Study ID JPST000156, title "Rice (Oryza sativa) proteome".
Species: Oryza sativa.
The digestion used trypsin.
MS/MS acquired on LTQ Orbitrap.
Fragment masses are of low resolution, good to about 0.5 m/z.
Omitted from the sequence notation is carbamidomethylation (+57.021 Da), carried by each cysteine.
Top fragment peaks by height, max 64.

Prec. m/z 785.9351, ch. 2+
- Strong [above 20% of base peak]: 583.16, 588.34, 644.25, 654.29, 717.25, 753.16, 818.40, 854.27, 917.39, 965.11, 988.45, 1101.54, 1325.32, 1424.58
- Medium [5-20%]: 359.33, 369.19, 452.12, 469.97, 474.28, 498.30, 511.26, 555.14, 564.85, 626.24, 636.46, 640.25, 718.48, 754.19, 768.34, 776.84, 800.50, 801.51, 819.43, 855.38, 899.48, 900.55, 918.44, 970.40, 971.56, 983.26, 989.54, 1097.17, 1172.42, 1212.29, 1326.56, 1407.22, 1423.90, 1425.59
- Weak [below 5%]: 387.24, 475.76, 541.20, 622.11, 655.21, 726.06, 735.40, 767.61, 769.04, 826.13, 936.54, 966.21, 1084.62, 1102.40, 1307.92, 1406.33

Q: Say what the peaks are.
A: y3 (359.33), y4 (474.28), y5 (588.34), y6 (717.25), y7 (818.40), y8 (917.39), y9 (988.45), y10 (1101.54), y11 (1172.42), b5 (469.97), b6 (583.16), b7 (654.29), b8 (753.16), b9 (854.27), b10 (983.26), b12 (1212.29), b13 (1325.32), b14 (1424.58), y8-H2O (899.48), y9-H2O (970.40), b5-H2O (452.12), b8-H2O (735.40), a6 (555.14), a7 (626.24), p-H2O^2+ (776.84), b7 13C (655.21), b8 13C (754.19), y7 13C (819.43), b9 13C (855.38), y8 13C (918.44), y9 13C (989.54), y10 13C (1102.40), b14 13C (1425.59)

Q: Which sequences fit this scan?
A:
1) GDILAIAVTENDLVK | 99%

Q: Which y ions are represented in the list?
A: y3, y4, y5, y6, y7, y8, y9, y10 and y11.

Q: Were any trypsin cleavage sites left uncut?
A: Zero.